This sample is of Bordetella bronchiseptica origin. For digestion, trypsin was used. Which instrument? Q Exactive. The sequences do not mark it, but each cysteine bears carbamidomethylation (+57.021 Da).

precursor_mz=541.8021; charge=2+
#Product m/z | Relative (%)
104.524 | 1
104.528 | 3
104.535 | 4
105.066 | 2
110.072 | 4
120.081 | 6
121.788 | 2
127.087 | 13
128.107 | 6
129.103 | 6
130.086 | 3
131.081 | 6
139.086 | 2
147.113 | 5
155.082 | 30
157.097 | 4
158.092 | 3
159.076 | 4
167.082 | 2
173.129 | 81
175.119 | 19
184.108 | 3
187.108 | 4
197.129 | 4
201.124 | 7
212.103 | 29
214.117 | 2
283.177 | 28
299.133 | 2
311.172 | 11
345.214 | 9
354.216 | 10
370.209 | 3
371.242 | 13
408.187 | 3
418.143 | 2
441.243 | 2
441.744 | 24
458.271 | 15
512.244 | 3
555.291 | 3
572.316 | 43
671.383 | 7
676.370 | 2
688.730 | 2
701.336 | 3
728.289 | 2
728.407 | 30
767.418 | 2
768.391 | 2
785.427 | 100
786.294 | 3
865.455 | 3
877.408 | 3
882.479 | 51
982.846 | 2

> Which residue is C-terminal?
Arginine (R).

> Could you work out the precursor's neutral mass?
With 1.00728 as the proton mass, (m/z − 1.00728) × 2 = 1081.590 Da.

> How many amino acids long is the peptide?
Its length is 11 residues.

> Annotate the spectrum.
175.12 y1 | 371.24 y3 | 458.27 y4 | 572.32 y5 | 671.38 y6 | 728.41 y7 | 785.43 y8 | 882.48 y9 | 441.74 y9++ | 201.12 b2 | 158.09 y1-NH3 | 354.22 y3-NH3 | 441.24 y4-NH3 | 555.29 y5-NH3 | 767.42 y8-H2O | 865.46 y9-NH3 | 173.13 a2 | 127.09 int PG-CO | 129.10 int GV-CO | 155.08 int PG | 157.10 int GV | 197.13 int PV | 212.10 int PGG | 214.12 int VN | 299.13 int NSP | 311.17 int PGGV | 512.24 int PGGVNS

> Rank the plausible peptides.
SIPGGVNSPVR (confidence 99%)